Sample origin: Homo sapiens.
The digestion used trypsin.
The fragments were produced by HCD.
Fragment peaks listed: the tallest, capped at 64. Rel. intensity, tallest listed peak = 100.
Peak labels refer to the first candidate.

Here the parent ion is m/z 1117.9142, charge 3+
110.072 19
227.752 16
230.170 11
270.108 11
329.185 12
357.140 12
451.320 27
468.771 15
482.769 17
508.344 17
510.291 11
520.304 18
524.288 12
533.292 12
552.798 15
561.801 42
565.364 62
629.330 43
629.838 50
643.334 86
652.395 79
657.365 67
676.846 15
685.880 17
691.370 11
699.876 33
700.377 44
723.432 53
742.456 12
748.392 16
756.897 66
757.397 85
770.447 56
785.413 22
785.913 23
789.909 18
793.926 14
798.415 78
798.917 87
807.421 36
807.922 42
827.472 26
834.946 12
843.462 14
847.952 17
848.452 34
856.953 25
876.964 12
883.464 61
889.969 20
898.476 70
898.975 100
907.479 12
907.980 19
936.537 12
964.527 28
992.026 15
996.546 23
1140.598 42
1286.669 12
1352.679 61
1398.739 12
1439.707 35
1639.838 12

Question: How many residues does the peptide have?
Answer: The peptide has 27 residues.

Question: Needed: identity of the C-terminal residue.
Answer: Lysine, written K.

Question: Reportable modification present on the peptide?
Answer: Yes. Modification list: a TMTpro tag on the N-terminus, carbamidomethylation on C22 and a TMTpro tag on K27.

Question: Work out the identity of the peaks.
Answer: 451.320 is y1+; 508.344 is y2+; 565.364 is y3+; 652.395 is y4+; 723.432 is y5+; 883.464 is y6+; 996.546 is y7+; 1140.598 is y9+; 1352.679 is y11+; 676.846 is y11++; 1439.707 is y12+; 1639.838 is y14+; 520.304 is b2+; 657.365 is b3+; 329.185 is b3++; 770.447 is b4+; 827.472 is b5+; 964.527 is b6+; 482.769 is b6++; 533.292 is b7++; 561.801 is b8++; 643.334 is b9++; 1398.739 is b10+; 699.876 is b10++; 756.897 is b11++; 807.421 is b12++; 856.953 is b13++; 907.479 is b14++; 524.288 is b7-H2O++; 552.798 is b8-H2O++; 798.415 is b12-H2O++; 847.952 is b13-H2O++; 898.476 is b14-H2O++; 742.456 is a4+; 936.537 is a6+; 270.108 is PDG internal; 357.140 is SPDG internal; 110.072 is imm H; 700.377 is b10++ isotope; 757.397 is b11++ isotope; 798.917 is b12-H2O++ isotope; 807.922 is b12++ isotope; 848.452 is b13-H2O++ isotope; 898.975 is b14-H2O++ isotope; 907.980 is b14++ isotope

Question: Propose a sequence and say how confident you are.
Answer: (tmtpro)-TNHIGHTGYLNTVTVSPDGSLC(cam)ASGGK(tmtpro)
Match confidence: 99%